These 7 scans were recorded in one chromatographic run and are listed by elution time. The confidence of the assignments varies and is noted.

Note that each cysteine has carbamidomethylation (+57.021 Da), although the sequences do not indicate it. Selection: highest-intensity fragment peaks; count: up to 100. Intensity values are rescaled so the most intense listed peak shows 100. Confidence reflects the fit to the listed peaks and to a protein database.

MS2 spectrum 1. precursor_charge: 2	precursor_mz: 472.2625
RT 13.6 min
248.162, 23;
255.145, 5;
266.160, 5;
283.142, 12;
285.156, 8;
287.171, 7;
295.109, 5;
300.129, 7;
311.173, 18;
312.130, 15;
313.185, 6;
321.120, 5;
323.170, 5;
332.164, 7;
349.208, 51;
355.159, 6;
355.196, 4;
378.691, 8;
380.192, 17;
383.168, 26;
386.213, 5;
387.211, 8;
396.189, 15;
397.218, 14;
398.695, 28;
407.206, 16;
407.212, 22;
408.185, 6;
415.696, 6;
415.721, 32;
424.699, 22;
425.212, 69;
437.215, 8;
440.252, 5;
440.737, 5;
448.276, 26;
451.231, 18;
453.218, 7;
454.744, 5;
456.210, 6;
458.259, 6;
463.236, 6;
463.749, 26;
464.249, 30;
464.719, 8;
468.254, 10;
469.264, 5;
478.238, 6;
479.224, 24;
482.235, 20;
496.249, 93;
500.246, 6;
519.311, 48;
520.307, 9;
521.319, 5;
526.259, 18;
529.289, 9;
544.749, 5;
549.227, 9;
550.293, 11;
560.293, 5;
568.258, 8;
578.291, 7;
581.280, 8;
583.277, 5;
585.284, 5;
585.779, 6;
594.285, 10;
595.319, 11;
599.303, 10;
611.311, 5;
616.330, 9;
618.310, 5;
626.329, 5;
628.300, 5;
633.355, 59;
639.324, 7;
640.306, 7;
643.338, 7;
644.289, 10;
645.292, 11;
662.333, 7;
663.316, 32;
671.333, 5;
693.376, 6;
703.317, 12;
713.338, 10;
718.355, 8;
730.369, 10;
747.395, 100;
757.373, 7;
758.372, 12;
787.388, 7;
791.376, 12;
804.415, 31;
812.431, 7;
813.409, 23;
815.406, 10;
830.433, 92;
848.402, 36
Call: (+26)-LGNNAVTTK
Estimated probability: 35%
Annotation:
y2: 248.16
y3: 349.21
y4: 448.28
y5: 519.31
y6: 633.36
y7: 747.40
y8: 804.42
b3: 311.17
b4: 425.21
b5: 496.25
b6: 595.32
y6-NH3: 616.33
y7-NH3: 730.37
y8-NH3: 787.39
b4-H2O: 407.21
b4-NH3: 408.19
b5-H2O: 478.24
b5-NH3: 479.22
b6-NH3: 578.29
a4: 397.22
a5: 468.25
p-NH3 2+: 463.75
int. NAV: 285.16
int. NNA: 300.13
p-NH3 2+ iso1: 464.25

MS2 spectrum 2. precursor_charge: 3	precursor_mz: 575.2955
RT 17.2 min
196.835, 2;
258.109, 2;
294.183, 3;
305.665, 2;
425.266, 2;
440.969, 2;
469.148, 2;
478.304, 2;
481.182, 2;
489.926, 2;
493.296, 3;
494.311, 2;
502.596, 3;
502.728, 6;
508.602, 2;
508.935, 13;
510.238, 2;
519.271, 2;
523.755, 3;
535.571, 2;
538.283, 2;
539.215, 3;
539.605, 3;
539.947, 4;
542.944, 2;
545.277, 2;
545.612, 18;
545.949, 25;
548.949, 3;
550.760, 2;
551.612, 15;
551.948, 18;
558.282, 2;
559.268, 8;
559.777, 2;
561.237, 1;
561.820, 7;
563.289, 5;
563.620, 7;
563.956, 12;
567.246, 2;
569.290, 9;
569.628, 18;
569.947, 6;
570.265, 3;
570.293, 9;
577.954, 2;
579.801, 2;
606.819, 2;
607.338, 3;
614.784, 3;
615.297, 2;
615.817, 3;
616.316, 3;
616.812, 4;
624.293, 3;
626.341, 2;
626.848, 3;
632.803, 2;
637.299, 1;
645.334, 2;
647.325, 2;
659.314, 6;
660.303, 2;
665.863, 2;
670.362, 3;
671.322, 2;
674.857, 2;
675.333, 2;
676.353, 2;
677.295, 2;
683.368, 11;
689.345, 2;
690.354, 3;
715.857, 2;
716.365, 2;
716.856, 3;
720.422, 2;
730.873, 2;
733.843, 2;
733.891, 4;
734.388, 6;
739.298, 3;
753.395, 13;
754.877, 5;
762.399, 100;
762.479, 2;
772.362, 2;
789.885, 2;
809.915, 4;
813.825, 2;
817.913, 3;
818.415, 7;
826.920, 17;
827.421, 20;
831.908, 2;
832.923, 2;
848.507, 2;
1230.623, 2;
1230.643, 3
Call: AEGTNEHHKIEAIFK
Estimated probability: 75%
Annotation:
y2: 294.18
y4: 478.30
y5: 607.34
y6: 720.42
y8 2+: 493.30
y9 2+: 561.82
y10 2+: 626.34
y11 2+: 683.37
y12 2+: 733.89
y13 2+: 762.40
y13 3+: 508.60
y14 2+: 826.92
y14 3+: 551.61
b3: 258.11
b7: 739.30
b9 2+: 502.73
b10 2+: 559.27
b12 2+: 659.31
b13 2+: 715.86
y11-NH3 2+: 674.86
y13-H2O 2+: 753.40
y14-H2O 2+: 817.91
y14-NH3 2+: 818.42
b10-NH3 2+: 550.76
b11-H2O 2+: 614.78
p-H2O 3+: 569.29
p-NH3 3+: 569.63
y14 3+ iso1: 551.95
b13 2+ iso1: 716.37
y12 2+ iso1: 734.39
y14 2+ iso1: 827.42

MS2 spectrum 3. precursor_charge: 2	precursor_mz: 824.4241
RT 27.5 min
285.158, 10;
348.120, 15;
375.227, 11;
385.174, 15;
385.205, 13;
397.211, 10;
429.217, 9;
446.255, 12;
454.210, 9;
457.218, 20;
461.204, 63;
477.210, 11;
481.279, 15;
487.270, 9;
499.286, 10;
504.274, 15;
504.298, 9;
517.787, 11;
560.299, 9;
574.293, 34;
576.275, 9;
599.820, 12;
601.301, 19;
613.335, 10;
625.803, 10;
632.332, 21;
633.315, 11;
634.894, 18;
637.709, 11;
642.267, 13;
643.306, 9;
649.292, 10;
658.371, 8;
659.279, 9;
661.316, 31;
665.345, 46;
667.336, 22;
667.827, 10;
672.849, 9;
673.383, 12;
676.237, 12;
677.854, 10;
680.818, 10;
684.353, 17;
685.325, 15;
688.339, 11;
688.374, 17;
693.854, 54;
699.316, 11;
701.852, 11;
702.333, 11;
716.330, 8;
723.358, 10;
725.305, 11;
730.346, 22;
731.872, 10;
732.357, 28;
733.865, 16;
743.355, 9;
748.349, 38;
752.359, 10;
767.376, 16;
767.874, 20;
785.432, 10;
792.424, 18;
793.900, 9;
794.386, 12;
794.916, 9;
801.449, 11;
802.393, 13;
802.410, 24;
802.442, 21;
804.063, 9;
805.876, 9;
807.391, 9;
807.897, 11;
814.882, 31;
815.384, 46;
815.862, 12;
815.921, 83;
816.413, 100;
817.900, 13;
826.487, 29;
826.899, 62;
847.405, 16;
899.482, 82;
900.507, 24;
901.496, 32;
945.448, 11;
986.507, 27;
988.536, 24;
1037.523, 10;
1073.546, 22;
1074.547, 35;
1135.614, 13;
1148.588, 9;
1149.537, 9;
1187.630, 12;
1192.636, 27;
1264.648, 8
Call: IAEM(ox)LSSPEINAEVK picked at isotope +1
Estimated probability: 99%
Mods: oxidation on M4
Bond coverage: 12 of 14
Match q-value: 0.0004
Residues whose order the peaks leave open: E13-K15
Annotation:
y3: 375.23
y4: 446.26
y5: 560.30
y6: 673.38
y7: 802.44
y8: 899.48
y9: 986.51
y10: 1073.55
y12 2+: 667.34
y13 2+: 731.87
y14 2+: 767.38
b4: 461.20
b5: 574.29
b6: 661.32
b7: 748.35
y13-NH3 2+: 723.36
b6-H2O: 643.31
b7-CH4SO: 684.35
b7-H2O: 730.35
int. AEM(ox): 348.12
int. LSSP: 385.21
y14 2+ iso1: 767.87
y10 iso1: 1074.55

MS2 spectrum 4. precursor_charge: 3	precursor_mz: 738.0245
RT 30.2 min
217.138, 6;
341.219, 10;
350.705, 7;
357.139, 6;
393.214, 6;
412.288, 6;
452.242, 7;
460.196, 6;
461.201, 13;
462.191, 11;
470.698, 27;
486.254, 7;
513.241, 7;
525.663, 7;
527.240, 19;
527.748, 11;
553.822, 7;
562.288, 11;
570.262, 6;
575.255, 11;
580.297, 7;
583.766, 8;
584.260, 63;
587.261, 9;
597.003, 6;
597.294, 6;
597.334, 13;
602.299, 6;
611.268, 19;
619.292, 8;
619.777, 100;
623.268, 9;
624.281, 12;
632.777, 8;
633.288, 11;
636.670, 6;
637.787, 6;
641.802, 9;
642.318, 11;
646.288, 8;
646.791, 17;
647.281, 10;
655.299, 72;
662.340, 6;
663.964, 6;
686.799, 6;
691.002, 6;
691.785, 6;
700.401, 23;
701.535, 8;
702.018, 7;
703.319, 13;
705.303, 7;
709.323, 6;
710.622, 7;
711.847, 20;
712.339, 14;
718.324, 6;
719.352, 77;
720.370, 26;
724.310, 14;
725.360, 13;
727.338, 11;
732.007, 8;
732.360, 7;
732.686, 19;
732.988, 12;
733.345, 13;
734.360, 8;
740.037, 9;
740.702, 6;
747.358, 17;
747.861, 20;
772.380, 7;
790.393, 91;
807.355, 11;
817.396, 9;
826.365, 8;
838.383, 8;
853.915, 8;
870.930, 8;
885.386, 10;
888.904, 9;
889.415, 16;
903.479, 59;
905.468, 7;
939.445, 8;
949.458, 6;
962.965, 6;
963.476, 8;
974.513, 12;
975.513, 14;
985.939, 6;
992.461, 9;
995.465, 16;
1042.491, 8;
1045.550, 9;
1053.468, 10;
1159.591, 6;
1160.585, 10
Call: HHNAYTTN(deam)LNAAIAGTDLEGK
Estimated probability: 98%
Mods: deamidation on N8
Error: -1.8 ppm
Bond coverage: 11 of 20
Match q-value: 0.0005
Residues whose order the peaks leave open: H1-A4, T7-N8, T16-K21
Annotation:
y6: 662.34
y7: 719.35
y8: 790.39
y9: 903.48
y9 2+: 452.24
y10: 974.51
y11: 1045.55
y12: 1159.59
y12 2+: 580.30
b4: 460.20
b5: 623.27
b6: 724.31
b8 2+: 470.70
b9: 1053.47
b9 2+: 527.24
b10 2+: 584.26
b11 2+: 619.78
b12 2+: 655.30
b13 2+: 711.85
b14 2+: 747.36
y8-H2O: 772.38
b7-H2O: 807.36
b8-NH3 2+: 462.19
b10-H2O 2+: 575.26
b11-NH3 2+: 611.27
b12-H2O 2+: 646.29
b12-NH3 2+: 646.79
b13-NH3 2+: 703.32
b16-H2O 2+: 817.40
b14 2+ iso1: 747.86
y10 iso1: 975.51

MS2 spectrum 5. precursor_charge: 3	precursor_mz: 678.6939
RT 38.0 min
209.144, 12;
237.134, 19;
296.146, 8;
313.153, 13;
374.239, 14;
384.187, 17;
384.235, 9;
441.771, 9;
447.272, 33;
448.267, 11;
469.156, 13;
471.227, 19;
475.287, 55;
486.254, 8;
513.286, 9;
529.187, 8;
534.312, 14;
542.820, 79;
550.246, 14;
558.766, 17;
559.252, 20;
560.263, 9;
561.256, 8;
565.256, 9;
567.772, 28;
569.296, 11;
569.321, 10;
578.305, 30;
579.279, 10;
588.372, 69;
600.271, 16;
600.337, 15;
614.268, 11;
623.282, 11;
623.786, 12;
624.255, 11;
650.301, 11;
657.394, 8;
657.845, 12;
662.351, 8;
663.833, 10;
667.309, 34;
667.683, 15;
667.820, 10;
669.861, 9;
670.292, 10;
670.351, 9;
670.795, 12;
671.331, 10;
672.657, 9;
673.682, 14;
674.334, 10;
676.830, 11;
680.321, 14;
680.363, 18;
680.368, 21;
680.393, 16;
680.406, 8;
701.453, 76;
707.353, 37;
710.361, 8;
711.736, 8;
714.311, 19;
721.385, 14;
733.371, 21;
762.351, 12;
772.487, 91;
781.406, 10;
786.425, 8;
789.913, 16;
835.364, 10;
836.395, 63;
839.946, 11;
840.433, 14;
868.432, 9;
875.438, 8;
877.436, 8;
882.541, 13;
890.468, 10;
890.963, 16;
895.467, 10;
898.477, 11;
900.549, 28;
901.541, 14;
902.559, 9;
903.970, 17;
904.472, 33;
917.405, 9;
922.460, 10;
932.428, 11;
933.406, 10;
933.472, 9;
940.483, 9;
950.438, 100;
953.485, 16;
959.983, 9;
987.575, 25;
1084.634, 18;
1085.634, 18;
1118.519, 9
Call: HVPLMEENPAQAIQTNIK picked at isotope +1
Estimated probability: 85%
Mods: none
Bond coverage: 9 of 17
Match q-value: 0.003
Residues whose order the peaks leave open: H1-V2, P3-L4, P9-A10, Q11-Q14, N16-K18
Annotation:
y3: 374.24
y4: 475.29
b2: 237.13
b4: 447.27
b5: 578.31
b6: 707.35
b7: 836.40
b8: 950.44
b10: 1118.52
b8-H2O: 932.43
b8-NH3: 933.41
int. PLME: 471.23
int. PLMEE: 600.27
int. PLMEEN: 714.31

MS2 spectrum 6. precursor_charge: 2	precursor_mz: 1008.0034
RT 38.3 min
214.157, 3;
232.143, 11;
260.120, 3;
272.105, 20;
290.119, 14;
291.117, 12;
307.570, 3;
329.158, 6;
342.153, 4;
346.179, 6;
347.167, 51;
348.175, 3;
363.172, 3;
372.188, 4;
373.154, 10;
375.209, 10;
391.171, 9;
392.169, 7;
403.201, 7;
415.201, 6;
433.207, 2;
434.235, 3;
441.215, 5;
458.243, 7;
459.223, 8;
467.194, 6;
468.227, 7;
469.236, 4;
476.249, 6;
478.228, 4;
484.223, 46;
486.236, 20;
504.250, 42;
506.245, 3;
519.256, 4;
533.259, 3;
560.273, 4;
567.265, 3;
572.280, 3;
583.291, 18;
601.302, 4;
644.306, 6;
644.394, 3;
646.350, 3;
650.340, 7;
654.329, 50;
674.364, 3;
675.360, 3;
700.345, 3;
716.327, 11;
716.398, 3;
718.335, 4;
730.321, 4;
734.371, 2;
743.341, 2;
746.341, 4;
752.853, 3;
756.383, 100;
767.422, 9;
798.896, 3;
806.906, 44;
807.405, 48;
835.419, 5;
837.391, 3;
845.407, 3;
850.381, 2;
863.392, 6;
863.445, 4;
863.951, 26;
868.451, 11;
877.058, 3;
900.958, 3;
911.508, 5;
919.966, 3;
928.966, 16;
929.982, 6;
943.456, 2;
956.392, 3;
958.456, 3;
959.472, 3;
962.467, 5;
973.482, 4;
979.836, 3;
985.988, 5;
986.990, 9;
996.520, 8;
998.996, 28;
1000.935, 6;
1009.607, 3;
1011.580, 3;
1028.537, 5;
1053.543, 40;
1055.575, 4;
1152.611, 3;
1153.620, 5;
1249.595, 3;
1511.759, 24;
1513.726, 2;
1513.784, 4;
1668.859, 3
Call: ASMITPDFVGQTIAVHN(deam)GR
Estimated probability: 85%
Mods: deamidation on N17
Error: -1.0 ppm
Bond coverage: 16 of 18
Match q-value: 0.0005
Residues whose order the peaks leave open: A1-S2, G18-R19
Annotation:
y2: 232.14
y3: 347.17
y4: 484.22
y5: 583.29
y6: 654.33
y7: 767.42
y8: 868.45
y9: 996.52
y10: 1053.54
y11: 1152.61
y12 2+: 650.34
y14: 1511.76
y14 2+: 756.38
y15 2+: 806.91
y16 2+: 863.45
y17 2+: 928.97
b3: 290.12
b4: 403.20
b5: 504.25
b6: 601.30
b7: 716.33
b8: 863.39
b9: 962.47
b16: 1668.86
y3-H2O: 329.16
y4-NH3: 467.19
y17-H2O 2+: 919.97
b3-H2O: 272.11
b5-H2O: 486.24
b15-H2O: 1513.78
a4: 375.21
p-H2O 2+: 999.00
int. MIT: 346.18
int. PDFV: 459.22
int. PDFVGQ: 644.31
y15 2+ iso1: 807.41

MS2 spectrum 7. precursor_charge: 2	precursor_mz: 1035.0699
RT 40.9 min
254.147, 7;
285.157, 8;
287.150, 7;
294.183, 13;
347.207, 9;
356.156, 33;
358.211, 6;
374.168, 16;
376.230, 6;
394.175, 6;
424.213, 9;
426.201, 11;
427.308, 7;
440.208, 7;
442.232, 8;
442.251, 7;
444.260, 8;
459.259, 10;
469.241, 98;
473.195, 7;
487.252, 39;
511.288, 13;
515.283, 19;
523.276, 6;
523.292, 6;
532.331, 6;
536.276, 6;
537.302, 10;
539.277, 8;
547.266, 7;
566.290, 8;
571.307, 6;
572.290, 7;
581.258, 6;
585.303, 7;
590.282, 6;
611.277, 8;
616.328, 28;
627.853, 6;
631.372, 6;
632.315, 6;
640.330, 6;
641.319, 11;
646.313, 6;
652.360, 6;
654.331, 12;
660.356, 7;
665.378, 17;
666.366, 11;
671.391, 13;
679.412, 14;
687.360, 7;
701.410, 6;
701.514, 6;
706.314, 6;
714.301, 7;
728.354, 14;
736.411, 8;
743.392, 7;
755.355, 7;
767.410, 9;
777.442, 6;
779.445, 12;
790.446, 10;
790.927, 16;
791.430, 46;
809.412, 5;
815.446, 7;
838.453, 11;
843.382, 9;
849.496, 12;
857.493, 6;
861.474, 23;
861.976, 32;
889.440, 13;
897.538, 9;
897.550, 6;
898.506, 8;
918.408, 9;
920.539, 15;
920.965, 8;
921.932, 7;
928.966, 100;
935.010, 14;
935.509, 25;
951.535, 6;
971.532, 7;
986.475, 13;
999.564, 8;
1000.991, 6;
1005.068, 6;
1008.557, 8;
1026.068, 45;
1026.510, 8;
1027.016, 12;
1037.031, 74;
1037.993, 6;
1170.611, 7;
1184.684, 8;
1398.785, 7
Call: AKFPQIDVVVGNIATPEAAK picked at isotope +1
Estimated probability: 35%
Annotation:
y5: 515.28
y6: 616.33
y7: 687.36
y17 2+: 861.47
y18 2+: 935.01
b3: 347.21
b4: 444.26
b15 2+: 777.44
p-NH3 2+: 1026.07
y17 2+ iso1: 861.98
y18 2+ iso1: 935.51

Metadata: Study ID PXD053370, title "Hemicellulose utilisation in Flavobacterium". Taxon: Flavobacterium sp. F52. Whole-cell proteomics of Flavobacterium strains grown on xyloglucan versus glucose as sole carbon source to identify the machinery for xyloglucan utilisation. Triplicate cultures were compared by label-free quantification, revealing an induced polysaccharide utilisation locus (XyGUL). Enzyme: trypsin. Instrument of acquisition: Orbitrap Fusion.